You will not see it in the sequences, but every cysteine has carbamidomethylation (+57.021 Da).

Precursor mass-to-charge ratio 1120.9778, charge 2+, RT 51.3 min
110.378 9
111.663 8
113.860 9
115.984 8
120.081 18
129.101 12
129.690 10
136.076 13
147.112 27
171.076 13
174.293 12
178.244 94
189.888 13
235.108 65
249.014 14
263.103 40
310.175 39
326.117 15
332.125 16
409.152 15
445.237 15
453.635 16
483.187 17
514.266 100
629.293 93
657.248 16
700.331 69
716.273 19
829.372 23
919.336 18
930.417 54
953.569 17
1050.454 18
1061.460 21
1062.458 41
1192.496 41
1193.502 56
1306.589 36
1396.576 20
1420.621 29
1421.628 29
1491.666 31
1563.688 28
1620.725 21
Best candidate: DFSTDGGAANIMMTEAN(+0.98)GFYK (0.99)
Chemical formula: C96H141N23O35S2 | Error: +0.4 ppm | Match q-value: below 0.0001
Fragment matches: 514.266 is y4, 629.293 is y5, 700.331 is y6, 235.108 is a2, 1193.502 is y10 isotope, 930.417 is y8, 1192.496 is y10, 263.103 is b2, 310.175 is y2, 147.112 is y1, 829.372 is y7, 1061.460 is y9, 120.081 is immonium F, 919.336 is b10-NH3, 483.187 is int N(+0.98)GFY, 332.125 is b3-H2O, 136.076 is immonium Y, 129.101 is y1-H2O

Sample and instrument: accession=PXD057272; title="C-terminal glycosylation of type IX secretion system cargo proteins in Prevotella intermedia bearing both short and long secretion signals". The sample is from Prevotella intermedia ATCC 25611 = DSM 20706. Recorded for this sample: strain: ATCC 25611; medium: brain-heart infusion and tryptic soy broth with hemin, vitamin K and cysteine; time: 24 h growth. Digestion protease: trypsin. Tandem mass spectra were obtained on Orbitrap Fusion Lumos by means of HCD fragmentation.